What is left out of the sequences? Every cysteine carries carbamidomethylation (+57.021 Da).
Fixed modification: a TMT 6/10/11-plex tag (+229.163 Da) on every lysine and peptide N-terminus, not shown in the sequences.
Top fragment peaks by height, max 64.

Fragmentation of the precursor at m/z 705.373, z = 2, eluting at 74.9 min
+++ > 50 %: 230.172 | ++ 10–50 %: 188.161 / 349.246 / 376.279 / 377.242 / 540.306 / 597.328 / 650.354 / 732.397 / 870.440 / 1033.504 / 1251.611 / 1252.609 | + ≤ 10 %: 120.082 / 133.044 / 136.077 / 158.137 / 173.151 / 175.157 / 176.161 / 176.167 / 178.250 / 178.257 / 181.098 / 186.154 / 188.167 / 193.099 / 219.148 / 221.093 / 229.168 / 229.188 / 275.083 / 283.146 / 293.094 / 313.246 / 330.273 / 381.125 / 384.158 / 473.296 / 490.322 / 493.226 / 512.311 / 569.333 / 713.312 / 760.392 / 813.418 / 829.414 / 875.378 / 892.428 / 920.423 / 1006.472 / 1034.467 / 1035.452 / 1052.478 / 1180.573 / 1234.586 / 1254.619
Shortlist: {"FYGYCNK": "99%"}
Modifications: only the fixed ones | Elemental formula: C60[13C]8H98N12[15N]2O16S | Backbone bonds with an ion: 6 of 6 | Taxon: Desulfitobacterium hafniense | Measured neutral mass: 1408.731 Da | Order taken from the database: none
Labelled peaks: immonium F at 120.082, immonium C(cam) at 133.044, immonium Y at 136.077, internal-YG-CO at 193.099, internal-YG at 221.093, cleaved tag at 230.172, internal-CN at 275.083, a1 at 349.246, y1 at 376.279, b1 at 377.242, internal-GYC at 381.125, internal-YGY at 384.158, y2-NH3 at 473.296, y2 at 490.322, a2 at 512.311, b2 at 540.306, a3 at 569.333, b3 at 597.328, y3 at 650.354, a4 at 732.397, b4 at 760.392, y4 at 813.418, y5 at 870.440, a5 at 892.428, b5 at 920.423, a6 at 1006.472, y6 at 1033.504, b6 at 1034.467

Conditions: Species: Desulfitobacterium hafniense DCB-2. The sample: strain: DCB-2; material: cells; extract: OFF-Gel peptide fraction; fraction: 12. Digestion enzyme: trypsin. The fragmentation method was HCD, and the measurements were made on Orbitrap Fusion Lumos.